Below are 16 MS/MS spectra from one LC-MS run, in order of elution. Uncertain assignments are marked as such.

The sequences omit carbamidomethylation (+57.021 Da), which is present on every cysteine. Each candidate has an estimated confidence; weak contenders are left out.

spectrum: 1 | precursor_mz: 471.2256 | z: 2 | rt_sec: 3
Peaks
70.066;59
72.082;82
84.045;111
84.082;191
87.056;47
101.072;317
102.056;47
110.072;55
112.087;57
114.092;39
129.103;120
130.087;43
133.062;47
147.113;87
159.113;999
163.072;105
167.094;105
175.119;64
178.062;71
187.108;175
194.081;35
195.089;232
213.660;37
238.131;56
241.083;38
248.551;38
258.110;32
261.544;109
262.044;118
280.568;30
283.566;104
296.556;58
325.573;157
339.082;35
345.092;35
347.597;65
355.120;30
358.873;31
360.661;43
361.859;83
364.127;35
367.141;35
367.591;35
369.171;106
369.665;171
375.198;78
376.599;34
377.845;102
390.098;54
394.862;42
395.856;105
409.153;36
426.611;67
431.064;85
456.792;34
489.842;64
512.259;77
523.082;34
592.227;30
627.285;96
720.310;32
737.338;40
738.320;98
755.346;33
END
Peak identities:
* 147.113 = y1 +K
* 375.198 = y3 +NN
* 512.259 = y4 +H
* 627.285 = y5 +N(+0.98)
* 755.346 = y6 +Q
* 187.108 = b2 +SV
* 129.103 = y1-H2O
* 130.087 = y1-NH3
* 738.320 = y6-NH3
* 369.665 = y6-NH3(2+)
* 159.113 = a2
* 72.082 = V immonium
* 84.045 = Q-NH3 immonium
* 84.082 = K-NH3 immonium
* 87.056 = N immonium
* 101.072 = Q immonium
* 110.072 = H immonium
Match: SVQN(+0.98)HNNK (confidence 98%)

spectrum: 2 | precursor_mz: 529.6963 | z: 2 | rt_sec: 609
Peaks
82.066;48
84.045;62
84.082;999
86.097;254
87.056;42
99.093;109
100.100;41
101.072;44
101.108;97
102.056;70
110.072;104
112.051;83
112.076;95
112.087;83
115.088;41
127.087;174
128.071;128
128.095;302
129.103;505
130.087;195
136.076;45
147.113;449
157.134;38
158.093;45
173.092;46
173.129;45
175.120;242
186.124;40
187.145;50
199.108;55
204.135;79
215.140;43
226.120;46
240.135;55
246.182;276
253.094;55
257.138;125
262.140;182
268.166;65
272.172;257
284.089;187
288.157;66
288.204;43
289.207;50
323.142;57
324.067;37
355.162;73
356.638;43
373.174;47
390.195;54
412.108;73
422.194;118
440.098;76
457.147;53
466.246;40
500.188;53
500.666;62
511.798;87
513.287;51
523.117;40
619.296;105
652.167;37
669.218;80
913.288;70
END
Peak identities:
* 147.113 = y1 +K
* 262.140 = y2 +D
* 619.296 = y5 +DLE
* 440.098 = b3 +KE(+52.91)E
* 129.103 = y1-H2O
* 130.087 = y1-NH3
* 373.174 = y3-H2O
* 101.108 = a1
* 412.108 = a3
* 84.045 = E-H2O immonium
* 84.082 = K-NH3 immonium
* 86.097 = L/I immonium
* 102.056 = E immonium
Match: KEEDLEDK + an iron(III) ion in place of three protons (+52.911 Da) (site open) (confidence 35%); alternatively other (confidence 65%)

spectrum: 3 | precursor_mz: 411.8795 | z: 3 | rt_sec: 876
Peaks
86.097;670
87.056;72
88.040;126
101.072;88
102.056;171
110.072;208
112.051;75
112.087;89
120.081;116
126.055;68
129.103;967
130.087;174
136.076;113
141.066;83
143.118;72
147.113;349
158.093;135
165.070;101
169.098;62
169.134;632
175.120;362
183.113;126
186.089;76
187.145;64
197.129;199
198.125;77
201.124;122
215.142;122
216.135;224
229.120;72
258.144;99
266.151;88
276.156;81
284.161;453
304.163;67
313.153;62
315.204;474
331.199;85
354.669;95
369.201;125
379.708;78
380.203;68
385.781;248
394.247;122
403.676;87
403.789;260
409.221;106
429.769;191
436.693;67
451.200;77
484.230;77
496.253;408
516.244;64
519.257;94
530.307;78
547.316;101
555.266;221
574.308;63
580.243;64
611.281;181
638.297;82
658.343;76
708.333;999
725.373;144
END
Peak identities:
* 175.120 = y1 +R
* 409.221 = y3 +AY
* 496.253 = y4 +S
* 611.281 = y5 +D
* 708.333 = y6 +P
* 354.669 = y6(2+)
* 519.257 = y9(2+) +NSK
* 197.129 = b2 +PV
* 158.093 = y1-NH3
* 169.134 = a2
* 87.056 = N immonium
* 88.040 = D immonium
* 112.087 = R-NH3 immonium
* 136.076 = Y immonium
Match: PVNSKPDSAYR (confidence 99%)

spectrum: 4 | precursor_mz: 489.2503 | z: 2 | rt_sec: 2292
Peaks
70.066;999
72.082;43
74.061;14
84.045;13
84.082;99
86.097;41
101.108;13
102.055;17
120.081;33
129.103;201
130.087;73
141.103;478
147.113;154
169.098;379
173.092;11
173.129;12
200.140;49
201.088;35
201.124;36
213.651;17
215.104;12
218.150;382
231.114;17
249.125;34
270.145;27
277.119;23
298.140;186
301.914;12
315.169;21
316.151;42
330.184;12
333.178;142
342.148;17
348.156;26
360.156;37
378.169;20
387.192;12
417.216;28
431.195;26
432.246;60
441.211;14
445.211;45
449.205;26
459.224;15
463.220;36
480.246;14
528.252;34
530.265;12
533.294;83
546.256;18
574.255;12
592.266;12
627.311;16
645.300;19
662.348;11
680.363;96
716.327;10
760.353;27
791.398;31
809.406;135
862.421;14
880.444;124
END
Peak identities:
* 147.113 = y1 +K
* 218.150 = y2 +A
* 333.178 = y3 +D
* 432.246 = y4 +V
* 533.294 = y5 +T
* 680.363 = y6 +F
* 809.406 = y7 +E
* 880.444 = y8 +A
* 169.098 = b2 +PA
* 298.140 = b3 +E
* 445.211 = b4 +F
* 546.256 = b5 +T
* 760.353 = b7 +VD
* 129.103 = y1-H2O
* 130.087 = y1-NH3
* 200.140 = y2-H2O
* 201.124 = y2-NH3
* 315.169 = y3-H2O
* 316.151 = y3-NH3
* 662.348 = y6-H2O
* 791.398 = y7-H2O
* 528.252 = b5-H2O
* 627.311 = b6-H2O
* 141.103 = a2
* 270.145 = a3
* 417.216 = a4
* 480.246 = precursor-H2O(2+)
* 173.092 = internal AE-CO
* 201.088 = internal AE
* 215.104 = internal VD
* 231.114 = internal FT-H2O
* 249.125 = internal FT
* 277.119 = internal EF
* 348.156 = internal AEF
* 360.156 = internal EFT-H2O
* 378.169 = internal EFT
* 449.205 = internal AEFT
* 463.220 = internal FTVD
* 70.066 = P immonium
* 72.082 = V immonium
* 74.061 = T immonium
* 84.045 = E-H2O immonium
* 84.082 = K-NH3 immonium
* 101.108 = K immonium
* 102.055 = E immonium
* 120.081 = F immonium
Match: PAEFTVDAK (confidence 99%)

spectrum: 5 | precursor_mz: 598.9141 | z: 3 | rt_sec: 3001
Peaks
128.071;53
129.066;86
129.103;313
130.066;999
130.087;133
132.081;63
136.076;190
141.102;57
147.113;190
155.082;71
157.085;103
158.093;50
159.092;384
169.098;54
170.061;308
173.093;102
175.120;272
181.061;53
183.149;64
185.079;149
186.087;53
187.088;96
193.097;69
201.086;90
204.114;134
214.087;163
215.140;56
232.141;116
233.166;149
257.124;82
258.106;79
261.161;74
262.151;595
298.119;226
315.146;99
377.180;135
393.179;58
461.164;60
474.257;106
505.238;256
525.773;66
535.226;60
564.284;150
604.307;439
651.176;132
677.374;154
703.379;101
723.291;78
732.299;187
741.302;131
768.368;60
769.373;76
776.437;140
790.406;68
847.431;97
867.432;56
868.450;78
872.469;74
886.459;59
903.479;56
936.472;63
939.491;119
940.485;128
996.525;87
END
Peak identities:
* 175.120 = y1 +R
* 262.151 = y2 +S
* 377.180 = y3 +D
* 505.238 = y4 +Q
* 604.307 = y5 +V
* 703.379 = y6 +V
* 790.406 = y7 +S
* 847.431 = y8 +G
* 315.146 = b2 +WQ
* 651.176 = b5 +PGE(+52.91)
* 158.093 = y1-NH3
* 298.119 = b2-NH3
* 159.092 = W immonium
Match: WQPGEEPAGSVVQDSR with an iron(III) ion in place of three protons (+52.911 Da) (unlocalised) (confidence 90%)

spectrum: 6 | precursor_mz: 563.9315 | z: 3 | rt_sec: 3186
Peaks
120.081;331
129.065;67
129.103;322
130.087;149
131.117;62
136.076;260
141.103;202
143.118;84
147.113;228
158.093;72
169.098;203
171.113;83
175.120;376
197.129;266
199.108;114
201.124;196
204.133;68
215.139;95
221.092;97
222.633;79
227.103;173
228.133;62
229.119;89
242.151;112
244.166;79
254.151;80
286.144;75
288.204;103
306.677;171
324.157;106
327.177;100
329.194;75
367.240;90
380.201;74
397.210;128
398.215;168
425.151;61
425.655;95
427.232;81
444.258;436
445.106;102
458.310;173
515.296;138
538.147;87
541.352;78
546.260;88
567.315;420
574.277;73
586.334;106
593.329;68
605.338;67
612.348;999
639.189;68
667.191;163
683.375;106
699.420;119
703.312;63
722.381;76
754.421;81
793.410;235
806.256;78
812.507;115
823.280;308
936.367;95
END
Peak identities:
* 175.120 = y1 +R
* 444.258 = y4 +PTA
* 222.633 = y4(2+)
* 515.296 = y5 +A
* 612.348 = y6 +P
* 306.677 = y6(2+)
* 754.421 = y8 +AA
* 228.133 = b2 +IN
* 538.147 = b4 +QE(+52.91)
* 667.191 = b5 +E
* 823.280 = b7 +VG
* 936.367 = b8 +L
* 158.093 = y1-NH3
* 329.194 = y3-H2O
* 427.232 = y4-NH3
* 806.256 = b7-NH3
* 242.151 = internal GLA
Match: INQEEVGLAAPAPTAR plus an iron(III) ion in place of three protons (+52.911 Da), site not determined (confidence 90%)

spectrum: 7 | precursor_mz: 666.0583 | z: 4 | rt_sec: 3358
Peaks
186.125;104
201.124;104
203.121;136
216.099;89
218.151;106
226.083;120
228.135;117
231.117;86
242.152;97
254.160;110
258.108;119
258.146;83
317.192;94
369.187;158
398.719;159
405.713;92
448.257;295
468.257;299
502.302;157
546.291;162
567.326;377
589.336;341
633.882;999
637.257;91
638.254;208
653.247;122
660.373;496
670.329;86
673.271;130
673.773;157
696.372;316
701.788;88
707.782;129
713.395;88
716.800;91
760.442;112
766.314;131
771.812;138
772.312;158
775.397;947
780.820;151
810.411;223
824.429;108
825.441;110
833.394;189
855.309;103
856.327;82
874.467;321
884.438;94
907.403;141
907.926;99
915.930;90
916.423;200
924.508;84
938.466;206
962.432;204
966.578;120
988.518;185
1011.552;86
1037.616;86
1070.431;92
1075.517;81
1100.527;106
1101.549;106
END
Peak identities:
* 218.151 = y2 +AK
* 502.302 = y5 +GNL
* 589.336 = y6 +S
* 660.373 = y7 +A
* 775.397 = y8 +D
* 874.467 = y9 +V
* 988.518 = y10 +N
* 254.160 = b2 +RP
* 369.187 = b3 +D
* 468.257 = b4 +V
* 567.326 = b5 +V
* 696.372 = b6 +E
* 810.411 = b7 +N
* 405.713 = b7(2+)
* 938.466 = b8 +Q
* 673.271 = b12(2+)
* 716.800 = b13(2+) +S
* 780.820 = b14(2+) +Q
* 201.124 = y2-NH3
* 707.782 = b13-H2O(2+)
* 771.812 = b14-H2O(2+)
* 772.312 = b14-NH3(2+)
* 216.099 = internal SQ
* 228.135 = internal LN
* 242.152 = internal QL
* 673.773 = b12(2+) isotope
Match: RPDVVENQPDAASQLNVDASGNLAK, carrying an iron(III) ion in place of three protons (+52.911 Da) at an undetermined site (confidence 90%)

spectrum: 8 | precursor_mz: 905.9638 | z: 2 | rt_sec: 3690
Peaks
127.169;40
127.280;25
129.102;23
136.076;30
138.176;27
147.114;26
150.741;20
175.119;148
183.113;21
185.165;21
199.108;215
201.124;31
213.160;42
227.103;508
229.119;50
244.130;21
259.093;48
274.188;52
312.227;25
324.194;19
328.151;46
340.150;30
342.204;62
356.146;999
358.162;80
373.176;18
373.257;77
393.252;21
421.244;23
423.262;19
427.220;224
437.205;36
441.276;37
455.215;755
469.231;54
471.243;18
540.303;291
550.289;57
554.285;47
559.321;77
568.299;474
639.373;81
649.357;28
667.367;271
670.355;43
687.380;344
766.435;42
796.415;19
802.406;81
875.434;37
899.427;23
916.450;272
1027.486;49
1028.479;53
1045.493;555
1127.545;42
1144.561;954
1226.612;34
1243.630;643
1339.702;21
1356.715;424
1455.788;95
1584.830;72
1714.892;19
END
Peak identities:
* 175.119 = y1 +R
* 274.188 = y2 +V
* 373.257 = y3 +V
* 559.321 = y5 +GE
* 687.380 = y6 +Q
* 802.406 = y7 +D
* 916.450 = y8 +N
* 1045.493 = y9 +E
* 1144.561 = y10 +V
* 1243.630 = y11 +V
* 1356.715 = y12 +L
* 1455.788 = y13 +V
* 1584.830 = y14 +E
* 227.103 = b2 +PE
* 356.146 = b3 +E
* 455.215 = b4 +V
* 568.299 = b5 +L
* 667.367 = b6 +V
* 766.435 = b7 +V
* 670.355 = y6-NH3
* 899.427 = y8-NH3
* 1027.486 = y9-H2O
* 1127.545 = y10-NH3
* 1226.612 = y11-NH3
* 437.205 = b4-H2O
* 550.289 = b5-H2O
* 649.357 = b6-H2O
* 199.108 = a2
* 328.151 = a3
* 427.220 = a4
* 540.303 = a5
* 639.373 = a6
* 185.165 = internal VL-CO
* 201.124 = internal EV-CO
* 213.160 = internal VL
* 229.119 = internal EV
* 259.093 = internal EE
* 312.227 = internal VLV
* 324.194 = internal EVL-H2O
* 340.150 = internal EEV-H2O
* 342.204 = internal EVL
* 358.162 = internal EEV
* 471.243 = internal EEVL
Match: PEEVLVVENDQGEVVR (confidence 99%)

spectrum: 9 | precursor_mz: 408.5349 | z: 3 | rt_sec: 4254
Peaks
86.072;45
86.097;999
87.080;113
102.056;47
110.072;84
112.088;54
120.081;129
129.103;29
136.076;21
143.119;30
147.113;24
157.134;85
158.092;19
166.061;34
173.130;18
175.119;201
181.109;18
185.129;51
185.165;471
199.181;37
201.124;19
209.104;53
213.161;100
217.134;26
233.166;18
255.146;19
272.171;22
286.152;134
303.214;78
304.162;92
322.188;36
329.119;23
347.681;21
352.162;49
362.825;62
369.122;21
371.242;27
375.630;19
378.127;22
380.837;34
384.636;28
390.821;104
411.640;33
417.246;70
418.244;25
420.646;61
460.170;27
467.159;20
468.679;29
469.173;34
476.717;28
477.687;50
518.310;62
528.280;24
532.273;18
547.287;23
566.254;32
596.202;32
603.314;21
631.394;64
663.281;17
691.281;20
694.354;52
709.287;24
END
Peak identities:
* 175.119 = y1 +R
* 304.162 = y2 +E
* 417.246 = y3 +L
* 603.314 = y5 +GE
* 213.161 = b2 +LV
* 158.092 = y1-NH3
* 286.152 = y2-H2O
* 528.280 = y4-H2O
* 185.165 = a2
* 86.097 = L/I immonium
* 102.056 = E immonium
* 112.088 = R-NH3 immonium
Match: LVILEGELER with an iron(III) ion in place of three protons (+52.911 Da) (unlocalised) (confidence 90%)

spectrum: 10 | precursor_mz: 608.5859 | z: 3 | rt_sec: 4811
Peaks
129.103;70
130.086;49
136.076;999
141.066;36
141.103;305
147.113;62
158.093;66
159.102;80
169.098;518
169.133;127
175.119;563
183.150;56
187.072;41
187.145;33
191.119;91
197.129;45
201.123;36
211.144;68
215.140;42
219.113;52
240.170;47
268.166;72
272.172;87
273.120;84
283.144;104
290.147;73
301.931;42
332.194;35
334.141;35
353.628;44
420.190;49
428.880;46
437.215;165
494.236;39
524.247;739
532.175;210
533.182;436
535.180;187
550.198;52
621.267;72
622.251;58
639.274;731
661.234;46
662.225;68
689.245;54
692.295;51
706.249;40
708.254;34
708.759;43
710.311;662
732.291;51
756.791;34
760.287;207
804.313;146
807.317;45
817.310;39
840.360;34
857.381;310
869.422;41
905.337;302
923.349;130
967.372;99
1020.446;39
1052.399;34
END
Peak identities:
* 175.119 = y1 +R
* 290.147 = y2 +D
* 437.215 = y3 +F
* 219.113 = y3(2+)
* 524.247 = y4 +S
* 639.274 = y5 +D
* 710.311 = y6 +A
* 857.381 = y7 +F
* 1020.446 = y8 +Y
* 169.098 = b2 +AP
* 268.166 = b3 +V
* 804.313 = b8
* 967.372 = b9 +Y
* 158.093 = y1-NH3
* 273.120 = y2-NH3
* 420.190 = y3-NH3
* 621.267 = y5-H2O
* 622.251 = y5-NH3
* 692.295 = y6-H2O
* 840.360 = y7-NH3
* 141.103 = a2
* 240.170 = a3
* 169.133 = internal PV-CO
* 187.072 = internal AD
* 197.129 = internal PV
* 334.141 = internal FAD
* 136.076 = Y immonium
Match: APVPTGEVYFADSFDR with an iron(III) ion in place of three protons (+52.911 Da); the site is not settled (confidence 90%)

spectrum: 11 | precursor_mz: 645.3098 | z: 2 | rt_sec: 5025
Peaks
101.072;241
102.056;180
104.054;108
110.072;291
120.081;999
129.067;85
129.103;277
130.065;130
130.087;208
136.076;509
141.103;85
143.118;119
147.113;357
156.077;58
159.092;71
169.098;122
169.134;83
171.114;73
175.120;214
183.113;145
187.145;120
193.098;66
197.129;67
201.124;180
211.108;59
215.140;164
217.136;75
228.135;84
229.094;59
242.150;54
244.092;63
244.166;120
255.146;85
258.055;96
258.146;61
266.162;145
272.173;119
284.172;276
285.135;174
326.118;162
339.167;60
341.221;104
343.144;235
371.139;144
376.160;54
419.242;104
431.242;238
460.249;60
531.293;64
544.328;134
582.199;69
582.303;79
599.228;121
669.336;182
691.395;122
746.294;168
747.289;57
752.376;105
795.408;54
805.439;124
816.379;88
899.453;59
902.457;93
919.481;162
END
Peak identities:
* 147.113 = y1 +K
* 284.172 = y2 +H
* 431.242 = y3 +F
* 544.328 = y4 +I
* 691.395 = y5 +F
* 805.439 = y6 +N
* 919.481 = y7 +N
* 460.249 = y7(2+)
* 258.055 = b2 +CN(-17.03)
* 371.139 = b3 +I
* 599.228 = b5 +NN
* 746.294 = b6 +F
* 129.103 = y1-H2O
* 130.087 = y1-NH3
* 266.162 = y2-H2O
* 902.457 = y7-NH3
* 582.199 = b5-NH3
* 343.144 = a3
* 183.113 = internal N(-17.03)I-CO
* 211.108 = internal N(-17.03)I
* 228.135 = internal IN
* 229.094 = internal NN
* 285.135 = internal FH
* 110.072 = H immonium
* 120.081 = F immonium
Match: CN(-17.03)INNFIFHK (confidence 75%); alternatively other (confidence 25%)

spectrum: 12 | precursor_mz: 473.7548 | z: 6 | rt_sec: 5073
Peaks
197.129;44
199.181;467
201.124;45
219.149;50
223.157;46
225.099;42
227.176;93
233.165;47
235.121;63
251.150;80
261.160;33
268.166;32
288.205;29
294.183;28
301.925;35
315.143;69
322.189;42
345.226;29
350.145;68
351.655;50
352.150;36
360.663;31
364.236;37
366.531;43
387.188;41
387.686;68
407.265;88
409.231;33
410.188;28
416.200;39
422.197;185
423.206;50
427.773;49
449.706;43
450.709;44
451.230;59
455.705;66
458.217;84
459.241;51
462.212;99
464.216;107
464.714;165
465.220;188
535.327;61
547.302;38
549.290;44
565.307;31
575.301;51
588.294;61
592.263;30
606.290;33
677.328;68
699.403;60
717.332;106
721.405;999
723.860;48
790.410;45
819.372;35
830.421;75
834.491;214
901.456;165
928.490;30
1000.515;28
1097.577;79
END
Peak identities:
* 322.189 = y2 +FR
* 459.241 = y3 +H
* 588.294 = y4 +E
* 717.332 = y5 +E
* 830.421 = y6 +L
* 901.456 = y7 +A
* 451.230 = y7(2+)
* 1000.515 = y8 +V
* 1097.577 = y9 +P
* 549.290 = y9(2+)
* 366.531 = y9(3+)
* 723.860 = y12(2+) +PHD
* 928.490 = b8
Match: VLSHNLYTVLHIPHDPVALEEHFR via the M+1 peak (confidence 90%)

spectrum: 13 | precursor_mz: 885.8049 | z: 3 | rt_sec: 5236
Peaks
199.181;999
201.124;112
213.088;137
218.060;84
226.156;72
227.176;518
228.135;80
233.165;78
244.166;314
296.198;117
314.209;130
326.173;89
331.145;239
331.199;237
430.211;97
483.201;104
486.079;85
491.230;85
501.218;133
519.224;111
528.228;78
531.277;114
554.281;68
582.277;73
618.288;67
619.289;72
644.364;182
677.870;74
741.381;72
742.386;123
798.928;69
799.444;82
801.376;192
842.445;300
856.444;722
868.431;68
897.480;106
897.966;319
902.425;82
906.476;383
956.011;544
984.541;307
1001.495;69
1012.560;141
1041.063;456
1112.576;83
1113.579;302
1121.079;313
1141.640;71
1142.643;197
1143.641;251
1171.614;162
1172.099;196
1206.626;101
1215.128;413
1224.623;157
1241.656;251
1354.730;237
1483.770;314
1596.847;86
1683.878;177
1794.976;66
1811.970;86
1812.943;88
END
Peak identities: no assignments
Match: no peptide assigned

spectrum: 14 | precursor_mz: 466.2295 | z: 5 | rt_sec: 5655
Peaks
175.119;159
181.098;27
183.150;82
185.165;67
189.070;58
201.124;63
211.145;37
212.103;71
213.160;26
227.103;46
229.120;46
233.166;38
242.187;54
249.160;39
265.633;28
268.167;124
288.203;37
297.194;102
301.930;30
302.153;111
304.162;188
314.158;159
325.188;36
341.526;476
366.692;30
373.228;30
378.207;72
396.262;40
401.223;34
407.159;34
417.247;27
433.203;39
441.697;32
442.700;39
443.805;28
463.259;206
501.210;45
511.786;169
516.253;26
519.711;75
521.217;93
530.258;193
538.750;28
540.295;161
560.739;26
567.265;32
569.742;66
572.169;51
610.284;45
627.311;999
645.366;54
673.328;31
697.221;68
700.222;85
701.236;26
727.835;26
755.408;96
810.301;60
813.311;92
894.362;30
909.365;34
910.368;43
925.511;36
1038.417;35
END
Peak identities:
* 175.119 = y1 +R
* 304.162 = y2 +E
* 433.203 = y3 +E
* 530.258 = y4 +P
* 265.633 = y4(2+)
* 627.311 = y5 +P
* 314.158 = y5(2+)
* 755.408 = y6 +K
* 378.207 = y6(2+)
* 925.511 = y8 +GL
* 463.259 = y8(2+)
* 511.786 = y9(2+) +P
* 341.526 = y9(3+)
* 540.295 = y10(2+) +G
* 645.366 = y12(2+) +PL
* 189.070 = b2 +MG
* 302.153 = b3 +L
* 401.223 = b4 +V
* 697.221 = b6 +D(+52.91)Q
* 810.301 = b7 +L
* 909.365 = b8 +V
* 1038.417 = b9 +E
* 610.284 = y5-NH3
* 373.228 = a4
* 183.150 = internal PL-CO
* 185.165 = internal LV-CO
* 201.124 = internal VE-CO
* 211.145 = internal PL
* 212.103 = internal GPG
* 213.160 = internal LV
* 227.103 = internal EP
* 229.120 = internal VE
* 242.187 = internal LK
* 268.167 = internal PLG
* 325.188 = internal LGPG
* 396.262 = internal PGLK
Match: MGLVDQLVEPLGPGLKPPEER + an iron(III) ion in place of three protons (+52.911 Da) (site open) (confidence 90%)

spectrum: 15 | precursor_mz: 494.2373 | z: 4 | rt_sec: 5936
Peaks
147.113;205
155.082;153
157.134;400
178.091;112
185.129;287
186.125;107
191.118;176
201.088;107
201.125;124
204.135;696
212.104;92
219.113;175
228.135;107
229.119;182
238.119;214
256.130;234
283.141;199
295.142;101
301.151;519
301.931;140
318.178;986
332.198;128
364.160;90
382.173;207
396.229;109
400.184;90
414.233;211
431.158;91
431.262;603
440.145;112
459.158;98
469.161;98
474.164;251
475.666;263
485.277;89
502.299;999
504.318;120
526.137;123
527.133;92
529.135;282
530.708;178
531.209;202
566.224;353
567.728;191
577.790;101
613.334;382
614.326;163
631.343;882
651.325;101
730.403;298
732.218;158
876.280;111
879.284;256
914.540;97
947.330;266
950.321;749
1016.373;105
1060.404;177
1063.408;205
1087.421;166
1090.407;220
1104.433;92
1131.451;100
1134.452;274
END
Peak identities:
* 147.113 = y1 +K
* 204.135 = y2 +G
* 318.178 = y3 +N
* 431.262 = y4 +L
* 502.299 = y5 +A
* 631.343 = y6 +E
* 730.403 = y7 +V
* 914.540 = y9 +AI
* 155.082 = b2 +GP
* 212.104 = b3 +G
* 400.184 = b5 +TS
* 876.280 = b8 +FE(+52.91)F
* 1060.404 = b10 +AL
* 186.125 = y2-H2O
* 301.151 = y3-NH3
* 414.233 = y4-NH3
* 485.277 = y5-NH3
* 613.334 = y6-H2O
* 295.142 = b4-H2O
* 382.173 = b5-H2O
* 157.134 = internal AL-CO
* 185.129 = internal AL
* 191.118 = internal FA-CO
* 201.088 = internal EA
* 201.125 = internal VE-CO
* 219.113 = internal FA
* 228.135 = internal LN
* 229.119 = internal VE
* 238.119 = internal PGT-H2O
* 256.130 = internal PGT
* 332.198 = internal FAL
Match: GPGTSFEFALAIVEALNGK with an iron(III) ion in place of three protons (+52.911 Da) (unlocalised) (confidence 90%)

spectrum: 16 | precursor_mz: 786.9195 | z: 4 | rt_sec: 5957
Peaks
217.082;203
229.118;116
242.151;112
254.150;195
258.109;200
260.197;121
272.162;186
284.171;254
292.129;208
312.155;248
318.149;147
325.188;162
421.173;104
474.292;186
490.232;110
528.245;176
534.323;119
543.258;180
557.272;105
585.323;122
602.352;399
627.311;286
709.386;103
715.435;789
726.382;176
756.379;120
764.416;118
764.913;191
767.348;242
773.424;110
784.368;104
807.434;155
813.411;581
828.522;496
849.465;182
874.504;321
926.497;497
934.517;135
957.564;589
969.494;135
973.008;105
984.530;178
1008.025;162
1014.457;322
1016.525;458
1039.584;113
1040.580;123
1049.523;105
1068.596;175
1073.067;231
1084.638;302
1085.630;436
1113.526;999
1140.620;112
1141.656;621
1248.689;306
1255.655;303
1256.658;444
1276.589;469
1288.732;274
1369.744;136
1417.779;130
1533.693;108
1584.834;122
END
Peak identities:
* 260.197 = y2 +LK
* 474.292 = y4 +DV
* 602.352 = y5 +Q
* 715.435 = y6 +I
* 828.522 = y7 +L
* 957.564 = y8 +E
* 1085.630 = y9 +Q
* 1248.689 = y10 +Y
* 807.434 = y13(2+) +HEV
* 585.323 = y5-NH3
* 1068.596 = y9-NH3
* 421.173 = internal YQE
Match: CLRGVGRDTLSMAIHEVYQELIQDVLK via the M+1 peak (confidence 90%)

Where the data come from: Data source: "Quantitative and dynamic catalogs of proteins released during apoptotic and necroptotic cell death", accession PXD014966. The sample comes from Homo sapiens. Experimental condition: time: 7 h; method: label-free. Proteolysis was carried out with trypsin. The peptide ions were fragmented by HCD.